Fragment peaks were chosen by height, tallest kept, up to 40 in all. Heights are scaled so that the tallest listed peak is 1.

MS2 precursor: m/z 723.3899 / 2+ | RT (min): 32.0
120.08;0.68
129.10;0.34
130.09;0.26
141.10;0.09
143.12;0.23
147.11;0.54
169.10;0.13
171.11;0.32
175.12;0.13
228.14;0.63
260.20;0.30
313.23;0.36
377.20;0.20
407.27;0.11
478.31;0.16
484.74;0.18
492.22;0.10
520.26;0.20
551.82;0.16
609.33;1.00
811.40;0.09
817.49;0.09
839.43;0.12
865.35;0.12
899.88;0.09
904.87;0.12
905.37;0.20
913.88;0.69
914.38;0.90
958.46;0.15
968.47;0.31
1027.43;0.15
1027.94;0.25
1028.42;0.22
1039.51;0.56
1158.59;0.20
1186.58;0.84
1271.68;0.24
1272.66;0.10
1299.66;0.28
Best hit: IDDREPLEAFIK
Confidence: almost certain
Chemical formula: C65H104N16O21
Error: +6.3 ppm
Share of listed intensity explained: 53%
Cleavages seen: 8 of 11
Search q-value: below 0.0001
Order not shown by the fragments: I1-D2, R4-E5, P6-L7
Peak annotations:
609.33  y10²⁺
1186.58  b10
120.08  F immonium
1039.51  b9
147.11  y1
129.10  y1-H2O
968.47  b8
260.20  y2
1299.66  b11
130.09  y1-NH3
1158.59  a10
520.26  b9²⁺
484.74  b8²⁺
551.82  y9²⁺
478.31  y4
839.43  b7
407.27  y3
817.49  y7

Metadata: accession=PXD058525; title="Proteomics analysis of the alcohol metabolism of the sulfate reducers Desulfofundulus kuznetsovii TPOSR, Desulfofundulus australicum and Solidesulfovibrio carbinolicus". Experimental condition: material: cells; genotype: wild type; treatment: electron donor: methanol; dose: 20 mM; medium: sulfate basal medium with cobalt and vitamin B12; time: mid-exponential phase. Protease: trypsin. The peptide ions were fragmented by HCD; the mass spectrometer was Orbitrap Exploris 480.